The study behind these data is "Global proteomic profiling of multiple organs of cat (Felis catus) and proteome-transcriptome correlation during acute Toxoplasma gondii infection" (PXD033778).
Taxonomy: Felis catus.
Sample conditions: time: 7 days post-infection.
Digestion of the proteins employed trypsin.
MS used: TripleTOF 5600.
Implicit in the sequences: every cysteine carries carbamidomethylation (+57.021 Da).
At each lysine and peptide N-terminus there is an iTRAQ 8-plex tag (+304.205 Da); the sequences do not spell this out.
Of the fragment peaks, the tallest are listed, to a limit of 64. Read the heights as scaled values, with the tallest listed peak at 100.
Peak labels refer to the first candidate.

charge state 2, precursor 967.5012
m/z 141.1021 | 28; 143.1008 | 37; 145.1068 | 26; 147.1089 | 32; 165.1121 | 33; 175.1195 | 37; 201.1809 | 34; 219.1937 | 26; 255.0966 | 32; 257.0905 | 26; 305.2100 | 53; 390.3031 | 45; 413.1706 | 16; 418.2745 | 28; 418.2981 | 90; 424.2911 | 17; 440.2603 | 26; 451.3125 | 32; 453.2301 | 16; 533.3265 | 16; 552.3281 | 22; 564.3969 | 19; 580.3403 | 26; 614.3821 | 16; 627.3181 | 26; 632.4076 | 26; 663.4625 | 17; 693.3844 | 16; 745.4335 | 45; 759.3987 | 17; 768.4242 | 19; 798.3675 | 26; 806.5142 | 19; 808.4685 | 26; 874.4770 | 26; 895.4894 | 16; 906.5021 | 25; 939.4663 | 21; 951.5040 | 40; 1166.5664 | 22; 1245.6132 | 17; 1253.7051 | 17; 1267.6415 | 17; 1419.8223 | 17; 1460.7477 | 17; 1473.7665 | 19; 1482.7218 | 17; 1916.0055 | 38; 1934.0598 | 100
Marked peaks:
175.1195	y1
424.2911	a1
580.3403	b2
745.4335	y6
768.4242	b4
874.4770	y7
1166.5664	y9
1267.6415	y10
1460.7477	b10
1482.7218	y12
Putative peptide: FQSTYEELTGWLR
How sure: 99%
Other possibilities: n/a
Modifications: only the fixed ones
Elemental formula: C82[13C]7H132N21[15N]O26
Mass error: -0.5 ppm
Backbone bonds with an ion: 8 of 12
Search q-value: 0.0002
Protein: Microtubule actin crosslinking factor 1 (MACF1, A0ABI8AGN4)
Residues: 5700-5712
Species: Felis catus
Measured neutral mass: 1932.988 Da
Order taken from the database: Y5-E6, L8-G10, W11-L12